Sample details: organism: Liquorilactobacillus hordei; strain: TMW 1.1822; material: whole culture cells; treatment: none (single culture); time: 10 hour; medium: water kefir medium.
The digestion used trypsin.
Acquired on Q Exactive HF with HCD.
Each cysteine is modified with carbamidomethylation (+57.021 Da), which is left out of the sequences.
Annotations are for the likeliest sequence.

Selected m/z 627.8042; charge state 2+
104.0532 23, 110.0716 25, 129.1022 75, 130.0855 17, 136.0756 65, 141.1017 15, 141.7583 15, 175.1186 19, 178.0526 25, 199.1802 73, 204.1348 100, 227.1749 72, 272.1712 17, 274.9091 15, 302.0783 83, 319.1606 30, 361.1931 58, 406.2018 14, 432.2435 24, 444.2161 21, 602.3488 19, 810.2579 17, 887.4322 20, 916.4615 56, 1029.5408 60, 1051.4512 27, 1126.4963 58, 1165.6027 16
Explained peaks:
204.1348	y2
319.1606	y3
432.2435	y4
602.3488	y6
1126.4963	y10
129.1022	y1-H2O
130.0855	y1-NH3
104.0532	M immonium
136.0756	Y immonium
Peptide call: KDDYMGIIDGK
Match confidence: 0.98
Not ruled out: none in contention
PTMs: none; Elemental formula: C54H87N13O19S; Precursor error: -1.9 ppm; Bond coverage: 5 of 10; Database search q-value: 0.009; Protein: DhaL domain-containing protein (BSQ49_07610, A0A3S6QSD2); Residues: 480-490; Observed mass: 1253.594 Da